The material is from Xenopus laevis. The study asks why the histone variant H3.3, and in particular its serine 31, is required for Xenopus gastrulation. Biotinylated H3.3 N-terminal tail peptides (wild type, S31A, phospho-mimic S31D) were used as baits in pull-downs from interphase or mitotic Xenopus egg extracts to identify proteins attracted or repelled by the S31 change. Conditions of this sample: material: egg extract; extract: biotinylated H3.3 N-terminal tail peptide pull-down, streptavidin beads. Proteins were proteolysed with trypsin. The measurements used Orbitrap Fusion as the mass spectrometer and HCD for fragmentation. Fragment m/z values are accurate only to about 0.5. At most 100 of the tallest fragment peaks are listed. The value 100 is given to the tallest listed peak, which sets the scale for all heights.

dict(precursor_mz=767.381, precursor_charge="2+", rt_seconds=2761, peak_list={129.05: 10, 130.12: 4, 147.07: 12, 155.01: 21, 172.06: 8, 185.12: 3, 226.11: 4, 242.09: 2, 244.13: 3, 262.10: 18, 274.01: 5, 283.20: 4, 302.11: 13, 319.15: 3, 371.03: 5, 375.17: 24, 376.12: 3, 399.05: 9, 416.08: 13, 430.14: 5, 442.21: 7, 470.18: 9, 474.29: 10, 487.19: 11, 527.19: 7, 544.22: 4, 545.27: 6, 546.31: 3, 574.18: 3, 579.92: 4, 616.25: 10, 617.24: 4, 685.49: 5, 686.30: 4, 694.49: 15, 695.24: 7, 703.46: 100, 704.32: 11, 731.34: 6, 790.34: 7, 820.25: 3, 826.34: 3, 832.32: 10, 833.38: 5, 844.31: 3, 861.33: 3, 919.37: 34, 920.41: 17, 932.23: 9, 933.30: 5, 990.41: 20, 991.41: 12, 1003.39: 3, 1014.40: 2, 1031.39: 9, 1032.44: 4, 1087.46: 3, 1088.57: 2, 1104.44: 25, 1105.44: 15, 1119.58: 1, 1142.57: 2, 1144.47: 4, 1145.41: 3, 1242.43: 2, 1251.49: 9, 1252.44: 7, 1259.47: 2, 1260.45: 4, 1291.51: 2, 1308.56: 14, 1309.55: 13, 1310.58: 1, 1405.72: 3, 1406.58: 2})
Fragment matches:
m/z 703.46: y14++
m/z 919.37: y9+
m/z 1104.44: y11+
m/z 375.17: y3+
m/z 990.41: y10+
m/z 262.10: y2+
m/z 920.41: y9+ M+1
m/z 1105.44: y11+ M+1
m/z 694.49: y14-H2O++
m/z 1308.56: y13+
m/z 1309.55: y13+ M+1
m/z 147.07: y1+
m/z 991.41: y10+ M+1
m/z 832.32: y8+
m/z 616.25: y6+
m/z 474.29: y4+
m/z 129.05: b2+ or y1-H2O+
m/z 1251.49: y12+
m/z 1252.44: y12+ M+1
m/z 545.27: y5+
m/z 731.34: y7+
m/z 833.38: y8+ M+1
m/z 430.14: b5+
m/z 283.20: b4+
m/z 617.24: y6+ M+1
m/z 544.22: b6+
m/z 226.11: b3+
m/z 244.13: y2-H2O+
m/z 376.12: y3+ M+1
m/z 1405.72: y14+
m/z 1087.46: y11-NH3+
m/z 1291.51: y13-NH3+
m/z 1406.58: y14+ M+1
m/z 1088.57: y11-NH3+ M+1
m/z 1142.57: b13-NH3+
Likeliest peptide: GAPGFNASTDAAVLDK
How sure: confident, 99%
Next best: nothing close
Modifications: none | Formula: C66H104N18O24 | Calculated monoisotopic mass: 1532.7471 Da | Explained intensity: 66% | Bonds covered: 14 of 15 | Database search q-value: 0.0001 | Precursor neutral mass: 1532.747 Da | Stretches of unproven order: G1-A2